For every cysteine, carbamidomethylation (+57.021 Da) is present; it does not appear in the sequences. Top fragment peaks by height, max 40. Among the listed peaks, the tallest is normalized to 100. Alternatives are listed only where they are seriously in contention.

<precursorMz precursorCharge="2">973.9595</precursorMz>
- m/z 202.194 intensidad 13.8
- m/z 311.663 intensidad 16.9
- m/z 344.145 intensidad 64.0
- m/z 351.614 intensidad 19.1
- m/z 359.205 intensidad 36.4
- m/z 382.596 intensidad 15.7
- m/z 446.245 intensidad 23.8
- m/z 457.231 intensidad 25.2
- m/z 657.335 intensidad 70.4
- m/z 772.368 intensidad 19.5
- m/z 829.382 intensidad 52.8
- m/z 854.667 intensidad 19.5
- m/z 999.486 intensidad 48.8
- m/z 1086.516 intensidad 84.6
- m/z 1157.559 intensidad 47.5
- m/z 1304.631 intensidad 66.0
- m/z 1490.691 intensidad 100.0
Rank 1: DDLIGEFASGLGDGPGSPSR
Match confidence: very high, 99%
Other candidates: none
PTMs: none
Calculated monoisotopic mass: 1945.9017 Da
Bond coverage: 10 of 19
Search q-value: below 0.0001
Source protein: Orc1-like AAA ATPase domain-containing protein (FEAC_20330, A0A0D8FSQ2)
Protein positions: 21-40
Measured neutral mass: 1945.904 Da
Peak labels: 344.15 (b3) | 359.21 (y3) | 457.23 (b4) | 657.34 (y7) | 772.37 (y8) | 829.38 (y9) | 999.49 (y11) | 1086.52 (y12) | 1157.56 (y13) | 1304.63 (y14) | 1490.69 (y16)

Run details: Source organism: Ferrimicrobium acidiphilum DSM 19497. Conditions of this sample: strain: DSM 19497; material: cells. Protease: trypsin. Run on Orbitrap Fusion, fragmented with HCD.